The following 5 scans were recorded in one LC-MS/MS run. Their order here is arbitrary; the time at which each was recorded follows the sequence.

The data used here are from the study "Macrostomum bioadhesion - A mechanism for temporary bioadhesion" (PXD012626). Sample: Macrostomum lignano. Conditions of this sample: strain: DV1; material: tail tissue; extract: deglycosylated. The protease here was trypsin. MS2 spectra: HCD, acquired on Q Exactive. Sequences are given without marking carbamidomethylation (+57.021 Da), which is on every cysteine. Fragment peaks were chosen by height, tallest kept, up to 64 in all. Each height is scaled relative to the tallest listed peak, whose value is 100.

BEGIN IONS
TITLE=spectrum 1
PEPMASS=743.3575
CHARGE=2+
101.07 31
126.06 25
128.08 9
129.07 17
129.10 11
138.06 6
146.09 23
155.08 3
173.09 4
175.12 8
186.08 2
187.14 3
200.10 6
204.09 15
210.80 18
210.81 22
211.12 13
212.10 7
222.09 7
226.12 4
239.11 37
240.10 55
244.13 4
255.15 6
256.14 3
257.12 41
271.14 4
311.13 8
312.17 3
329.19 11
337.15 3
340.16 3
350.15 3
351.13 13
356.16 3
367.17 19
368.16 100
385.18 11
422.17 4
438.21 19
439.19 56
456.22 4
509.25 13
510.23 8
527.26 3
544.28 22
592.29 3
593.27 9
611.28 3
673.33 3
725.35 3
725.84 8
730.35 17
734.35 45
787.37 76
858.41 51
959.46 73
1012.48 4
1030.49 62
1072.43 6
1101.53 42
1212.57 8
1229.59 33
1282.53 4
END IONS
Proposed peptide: QQQAATAGGESGAGPR
Reliability: 99%
Fragment annotation: b3-NH3+ (368.16); y9+ (787.37); y11+ (959.46); y12+ (1030.49); b4-NH3+ (439.19); b2-NH3+ (240.10); y10+ (858.41); precursor-H2O++ (734.35); y13+ (1101.53); b2+ (257.12); b2-H2O+ (239.11); y14+ (1229.59); a1+ (101.07); y6+ (544.28); b3-H2O+ (367.17); b4-H2O+ (438.21); y8+ (730.35); int AG (129.07); b5-H2O+ (509.25); b3+ (385.18); y3+ (329.19); b5-NH3+ (510.23); y1+ (175.12); y14-NH3+ (1212.57); int QA (200.10); y2-NH3+ (255.15); b4+ (456.22); int AT (173.09); int AGP (226.12); y12-H2O+ (1012.48); int AAT (244.13); int QAA (271.14); y3-NH3+ (312.17); b5+ (527.26); b6-NH3+ (611.28); int GP (155.08); y7+ (673.33)
RT (min): 16.3

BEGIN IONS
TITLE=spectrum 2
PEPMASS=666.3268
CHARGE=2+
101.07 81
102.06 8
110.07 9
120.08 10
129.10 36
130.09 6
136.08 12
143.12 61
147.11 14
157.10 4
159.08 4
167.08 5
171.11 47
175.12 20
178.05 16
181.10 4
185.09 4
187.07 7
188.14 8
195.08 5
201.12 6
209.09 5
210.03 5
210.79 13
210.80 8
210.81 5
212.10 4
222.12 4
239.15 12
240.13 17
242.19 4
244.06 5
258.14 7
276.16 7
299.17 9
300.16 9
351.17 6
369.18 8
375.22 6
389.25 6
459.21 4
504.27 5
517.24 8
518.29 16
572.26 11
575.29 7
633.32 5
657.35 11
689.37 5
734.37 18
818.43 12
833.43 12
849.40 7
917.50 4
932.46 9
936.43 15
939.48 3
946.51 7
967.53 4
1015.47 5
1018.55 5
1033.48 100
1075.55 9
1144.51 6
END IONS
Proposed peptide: GLQPSDTDETIR
Reliability: 99%
Fragment annotation: y9+ (1033.48); imm(Q) (101.07); a2+ (143.12); b2+ (171.11); y1+ (175.12); y6+ (734.37); y4+ (518.29); y8+ (936.43); y10-H2O++ (572.26); b3+ (299.17); y9++ (517.24); imm(E) (102.06); y7+ (849.40); y3+ (389.25); y10-NH3+ (1144.51); y5+ (633.32); int PS-H2O (167.08); y9-H2O+ (1015.47); int DETI (459.21); int PS-CO (157.10); int PS (185.09)
Likely co-fragmented peptide: QKELSEIEVEK/2 at m/z 666.36, with y1+ (147.11); y2+ (276.16); y3+ (375.22); y4+ (504.27); y7+ (833.43); y8+ (946.51); y9+ (1075.55)
RT (min): 27.3

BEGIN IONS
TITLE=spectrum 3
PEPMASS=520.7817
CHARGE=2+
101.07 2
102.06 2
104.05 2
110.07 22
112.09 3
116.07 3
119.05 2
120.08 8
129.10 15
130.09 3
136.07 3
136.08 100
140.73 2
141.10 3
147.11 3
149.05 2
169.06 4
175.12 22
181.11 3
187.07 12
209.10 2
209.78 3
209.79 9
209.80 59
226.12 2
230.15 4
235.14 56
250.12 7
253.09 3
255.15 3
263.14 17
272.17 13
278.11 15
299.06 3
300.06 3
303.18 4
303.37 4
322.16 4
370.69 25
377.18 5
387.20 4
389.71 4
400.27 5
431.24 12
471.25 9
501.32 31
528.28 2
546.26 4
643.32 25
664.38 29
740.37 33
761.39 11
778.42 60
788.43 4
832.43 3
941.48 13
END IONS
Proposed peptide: VYNYTKPR
Reliability: 99%
Fragment annotation: imm(Y) (136.08); y6+ (778.42); a2+ (235.14); y4+ (501.32); y5+ (664.38); y1+ (175.12); b2+ (263.14); int YN (278.11); y2+ (272.17); y7+ (941.48); y6-NH3+ (761.39); y7++ (471.25); int YN-CO (250.12); y3+ (400.27); b3+ (377.18); y6++ (389.71); int TK (230.15); imm(R-NH3) (112.09); y2-NH3+ (255.15)
RT (min): 19.5

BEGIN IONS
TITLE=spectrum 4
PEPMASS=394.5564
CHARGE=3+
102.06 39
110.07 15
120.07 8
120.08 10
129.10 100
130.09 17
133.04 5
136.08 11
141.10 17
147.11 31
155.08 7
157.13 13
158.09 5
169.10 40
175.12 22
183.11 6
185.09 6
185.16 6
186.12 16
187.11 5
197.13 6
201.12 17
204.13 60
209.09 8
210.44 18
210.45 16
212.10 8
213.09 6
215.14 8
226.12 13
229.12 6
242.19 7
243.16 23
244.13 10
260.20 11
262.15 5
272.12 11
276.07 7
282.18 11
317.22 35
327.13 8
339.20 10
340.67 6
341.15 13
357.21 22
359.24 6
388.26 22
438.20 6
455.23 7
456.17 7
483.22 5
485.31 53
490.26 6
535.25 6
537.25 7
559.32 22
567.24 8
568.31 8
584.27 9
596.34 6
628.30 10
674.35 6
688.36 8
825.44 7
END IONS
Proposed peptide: IKDPNEPAIGK
Reliability: 99%
Fragment annotation: y1-H2O+ (129.10); y2+ (204.13); y5+ (485.31); imm(E) (102.06); y3+ (317.22); y1+ (147.11); y5++ (243.16); y4+ (388.26); b3+ (357.21); y1-NH3+ (130.09); y2-H2O+ (186.12); int PNE (341.15); int PAI (282.18); b3-H2O+ (339.20); int DPN (327.13); b5+ (568.31); int KDPN (455.23); y8+ (825.44); b2+ (242.19); int DPNE (456.17); y6-H2O+ (596.34); b6-NH3++ (340.67); int PNEP (438.20); y2-NH3+ (187.11)
RT (min): 21.7

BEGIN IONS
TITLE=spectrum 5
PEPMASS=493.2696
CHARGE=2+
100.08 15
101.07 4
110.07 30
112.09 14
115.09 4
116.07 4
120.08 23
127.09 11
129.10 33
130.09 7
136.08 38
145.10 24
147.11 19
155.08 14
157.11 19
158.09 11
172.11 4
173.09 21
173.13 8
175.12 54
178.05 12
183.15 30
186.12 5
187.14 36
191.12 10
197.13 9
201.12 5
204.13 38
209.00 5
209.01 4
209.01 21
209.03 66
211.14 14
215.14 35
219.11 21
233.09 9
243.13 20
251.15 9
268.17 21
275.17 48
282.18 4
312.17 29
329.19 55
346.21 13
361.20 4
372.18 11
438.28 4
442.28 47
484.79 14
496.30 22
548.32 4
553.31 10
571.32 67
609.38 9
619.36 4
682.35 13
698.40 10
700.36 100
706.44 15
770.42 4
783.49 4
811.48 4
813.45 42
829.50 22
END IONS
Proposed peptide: ATIEELPGR
Reliability: 99%
Fragment annotation: y6+ (700.36); y5+ (571.32); y3+ (329.19); y1+ (175.12); y4+ (442.28); y7+ (813.45); y3-NH3+ (312.17); a2+ (145.10); b2+ (173.09); b3-H2O+ (268.17); y1-H2O+ (157.11); imm(R-NH3) (112.09); b2-H2O+ (155.08); y6-H2O+ (682.35); y1-NH3+ (158.09); int IEE (372.18); y5-H2O+ (553.31)
RT (min): 29.2